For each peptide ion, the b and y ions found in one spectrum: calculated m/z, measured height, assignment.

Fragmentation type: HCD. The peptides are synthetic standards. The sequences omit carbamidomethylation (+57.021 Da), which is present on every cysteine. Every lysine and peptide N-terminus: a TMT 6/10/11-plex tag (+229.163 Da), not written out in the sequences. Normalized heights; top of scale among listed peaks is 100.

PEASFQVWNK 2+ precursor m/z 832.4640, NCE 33
327.2230	2	b1
376.2757	77	y1
456.2656	85	b2
490.3187	68	y2
527.3027	52	b3
614.3347	45	b4
676.3979	100	y3
761.4031	34	b5
775.4664	42	y4
889.4617	77	b6
903.5250	26	y5
988.5301	65	b7
1050.5934	19	y6
1137.6254	24	y7
1174.6094	18	b8
1208.6625	20	y8
1288.6523	13	b9
1337.7051	6	y9

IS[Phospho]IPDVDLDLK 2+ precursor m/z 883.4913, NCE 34
343.2543	51	b1
376.2757	53	y1
489.3598	98	y2
510.2526	16	b2
604.3867	9	y3
623.3367	13	b3
717.4708	43	y4
832.4977	14	y5
931.5662	26	y6
1143.6459	100	y8
1256.7300	20	y9

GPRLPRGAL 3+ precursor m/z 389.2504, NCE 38
132.1019	38	y1
203.1390	8	y2
257.1608	4	y5++
270.6764	69	b3++
287.1917	73	b1
327.2184	22	b4++
375.7448	7	b5++
416.2616	8	y4
440.2798	10	y8++
513.3143	100	y5
540.3455	2	b3
626.3984	24	y6
750.4824	2	b5

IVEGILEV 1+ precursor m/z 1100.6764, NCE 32
343.2543	73	b1
360.2129	2	y3
442.3227	58	b2
571.3653	69	b3
628.3867	98	b4
741.4708	100	b5
758.4294	1	y7
854.5549	60	b6
983.5975	47	b7

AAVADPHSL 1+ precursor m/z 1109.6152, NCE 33
301.2073	5	b1
356.1928	5	y3
372.2444	11	b2
453.2456	14	y4
471.3128	15	b3
542.3500	11	b4
639.3097	1	y6
657.3769	100	b5
754.4297	3	b6
809.4152	2	y8
891.4886	7	b7
978.5206	3	b8